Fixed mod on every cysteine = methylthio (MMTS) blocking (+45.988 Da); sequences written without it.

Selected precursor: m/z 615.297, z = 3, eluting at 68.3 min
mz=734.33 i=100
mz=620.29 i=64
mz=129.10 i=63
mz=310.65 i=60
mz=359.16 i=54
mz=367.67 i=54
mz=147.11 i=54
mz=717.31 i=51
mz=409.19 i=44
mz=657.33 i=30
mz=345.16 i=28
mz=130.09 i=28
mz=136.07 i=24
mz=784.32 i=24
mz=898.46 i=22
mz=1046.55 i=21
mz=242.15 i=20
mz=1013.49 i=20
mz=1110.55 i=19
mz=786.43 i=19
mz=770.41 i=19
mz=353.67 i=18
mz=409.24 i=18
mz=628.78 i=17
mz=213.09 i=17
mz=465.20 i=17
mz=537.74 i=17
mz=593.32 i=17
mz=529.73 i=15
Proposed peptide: HRDPNNPDQLTM(ox)YVK, very high
Modifications: oxidation on M12 | Monoisotopic mass: 1842.8683 Da | Share of listed intensity explained: 86% | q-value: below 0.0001 | Protein match: Ferric/cupric reductase transmembrane component 1 (FRE1, P32791) | Position in protein: 471-485 | Species: Saccharomyces cerevisiae | Observed mass: 1842.869 Da
Explained peaks: b6 = 734.33, b5 = 620.29, y1-H2O = 129.10, b5^2 = 310.65, b6-NH3^2 = 359.16, b6^2 = 367.67, y1 = 147.11, b6-NH3 = 717.31, b3 = 409.19, y5 = 657.33, y1-NH3 = 130.09, imm Y = 136.07, y7 = 898.46, y9-CH4SO = 1046.55, int. QL = 242.15, y8 = 1013.49, y9 = 1110.55, y6 = 770.41, y3 = 409.24, int. DP = 213.09, b8-NH3^2 = 465.20, b9^2 = 537.74

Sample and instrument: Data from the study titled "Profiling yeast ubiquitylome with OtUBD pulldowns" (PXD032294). The sample was obtained from Saccharomyces cerevisiae. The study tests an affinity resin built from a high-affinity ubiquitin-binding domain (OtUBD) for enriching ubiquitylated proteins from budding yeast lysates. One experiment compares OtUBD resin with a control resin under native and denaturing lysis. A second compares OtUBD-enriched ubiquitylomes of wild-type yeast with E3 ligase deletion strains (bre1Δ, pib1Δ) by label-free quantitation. Sample details: material: whole cell lysate, affinity pulldown eluate; medium: YPD; time: mid-exponential phase. The sample was digested using trypsin. Mass spectrometer: Q Exactive.